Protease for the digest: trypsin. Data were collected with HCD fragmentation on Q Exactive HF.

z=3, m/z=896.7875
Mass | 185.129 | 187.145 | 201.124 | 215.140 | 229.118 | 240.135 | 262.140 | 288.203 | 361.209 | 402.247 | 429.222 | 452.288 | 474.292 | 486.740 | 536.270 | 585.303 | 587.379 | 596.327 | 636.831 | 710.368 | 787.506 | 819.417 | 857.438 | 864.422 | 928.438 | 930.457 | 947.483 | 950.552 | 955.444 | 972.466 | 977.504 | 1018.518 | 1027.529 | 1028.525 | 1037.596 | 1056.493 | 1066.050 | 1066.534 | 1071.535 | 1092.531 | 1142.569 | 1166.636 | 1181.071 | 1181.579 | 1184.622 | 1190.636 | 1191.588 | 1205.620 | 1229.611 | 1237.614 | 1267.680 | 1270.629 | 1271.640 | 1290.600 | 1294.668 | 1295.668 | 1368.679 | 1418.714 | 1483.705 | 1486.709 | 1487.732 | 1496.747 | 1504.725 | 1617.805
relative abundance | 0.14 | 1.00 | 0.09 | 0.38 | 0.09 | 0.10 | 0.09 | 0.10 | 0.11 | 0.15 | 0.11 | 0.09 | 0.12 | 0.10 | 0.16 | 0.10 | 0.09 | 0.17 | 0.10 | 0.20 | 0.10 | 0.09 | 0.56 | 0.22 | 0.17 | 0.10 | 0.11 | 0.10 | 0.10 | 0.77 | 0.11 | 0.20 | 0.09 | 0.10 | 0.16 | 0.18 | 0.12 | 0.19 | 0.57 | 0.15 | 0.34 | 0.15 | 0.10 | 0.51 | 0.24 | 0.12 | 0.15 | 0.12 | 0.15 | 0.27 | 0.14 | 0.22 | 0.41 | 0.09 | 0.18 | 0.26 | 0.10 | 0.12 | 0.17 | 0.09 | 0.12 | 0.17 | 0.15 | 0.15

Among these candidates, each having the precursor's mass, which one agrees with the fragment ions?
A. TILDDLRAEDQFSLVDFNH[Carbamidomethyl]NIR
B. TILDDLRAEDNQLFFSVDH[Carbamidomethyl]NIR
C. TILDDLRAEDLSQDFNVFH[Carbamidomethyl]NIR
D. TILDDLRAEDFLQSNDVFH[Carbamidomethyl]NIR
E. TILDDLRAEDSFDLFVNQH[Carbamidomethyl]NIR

Answer: A
Ion matches (b and y): 22 for A, 10 for B, 9 for C, 12 for D and 10 for E.

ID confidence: 0.90
Interpreted peaks: 187.145 -> a2, 972.466 -> y7, 1071.535 -> y8, 857.438 -> y6, 1271.640 -> y10, 215.140 -> b2, 1142.569 -> b10, 1237.614 -> y20++, 1184.622 -> y9, 1270.629 -> b11, 710.368 -> y5, 596.327 -> y4, 536.270 -> y8++, 1504.725 -> b13, 402.247 -> y3, 1617.805 -> b14, 1066.050 -> y17++, 1418.714 -> y11, 429.222 -> y6++, 486.740 -> y7++, 288.203 -> y2, 1181.071 -> y19++, 1028.525 -> b9 13C, 955.444 -> y7-NH3, 229.118 -> internal LD, 1027.529 -> b9, 1486.709 -> b13-H2O, 201.124 -> internal SL